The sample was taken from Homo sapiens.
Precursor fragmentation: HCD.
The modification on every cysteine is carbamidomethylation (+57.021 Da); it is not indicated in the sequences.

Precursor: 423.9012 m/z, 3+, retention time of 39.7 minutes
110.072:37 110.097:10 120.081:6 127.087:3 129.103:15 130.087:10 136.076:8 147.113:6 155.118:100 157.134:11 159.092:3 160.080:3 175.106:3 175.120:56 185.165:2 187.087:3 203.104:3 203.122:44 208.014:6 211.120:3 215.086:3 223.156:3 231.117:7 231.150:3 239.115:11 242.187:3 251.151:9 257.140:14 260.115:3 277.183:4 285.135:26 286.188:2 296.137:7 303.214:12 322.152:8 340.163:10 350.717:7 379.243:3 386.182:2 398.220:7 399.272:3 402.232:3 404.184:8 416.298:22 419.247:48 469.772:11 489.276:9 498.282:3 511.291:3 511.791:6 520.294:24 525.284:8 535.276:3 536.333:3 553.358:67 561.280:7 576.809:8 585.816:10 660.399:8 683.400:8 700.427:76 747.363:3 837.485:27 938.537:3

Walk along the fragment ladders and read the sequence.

Converting the precursor at m/z 423.9012 (3+) to neutral mass gives 1268.682 Da.

Start at 19.018 (water plus a proton) and follow the y series from the C-terminus:
y1 175.120: +156.102 = R
y2 303.214: +128.094 = K
y3 416.298: +113.084 = L/I
y4 553.358: +137.060 = H
y5 700.427: +147.069 = F
y6 837.485: +137.058 = H
y7 938.537: +101.052 = T
The whole peptide (MH+) lies 331.15 above the last y ion, matching a gap, left open

Reading, N- to C-terminus: <gap 331.15>THFHLKR (unresolved stretches are given as masses). Read L as L or I.

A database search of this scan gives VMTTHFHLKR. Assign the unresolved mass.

Gap 331.15 -> VMT (331.157)
Calculated mass 1268.681 Da; observed 1268.682 Da.

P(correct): 0.99
Ions assigned: y1 at 175.12 | y2 at 303.21 | y3 at 416.30 | y4 at 553.36 | y4(2+) at 277.18 | y5 at 700.43 | y5(2+) at 350.72 | y6 at 837.49 | y6(2+) at 419.25 | y7 at 938.54 | y7(2+) at 469.77 | y8(2+) at 520.29 | y9(2+) at 585.82 | b2 at 231.12 | y2-NH3 at 286.19 | y3-NH3 at 399.27 | y4-NH3 at 536.33 | y5-NH3 at 683.40 | y8-H2O(2+) at 511.29 | y9-H2O(2+) at 576.81 | a2 at 203.12 | internal-TT at 203.10 | internal-TH-CO at 211.12 | internal-HL-CO at 223.16 | internal-TH at 239.12 | internal-LK at 242.19 | internal-HL at 251.15 | internal-HF-CO at 257.14 | internal-HF at 285.14 | internal-TTH-H2O at 322.15 | internal-TTH at 340.16 | internal-HLK at 379.24 | internal-THF at 386.18 | internal-FHL at 398.22 | internal-HFHL at 535.28 | immonium H at 110.07 | immonium F at 120.08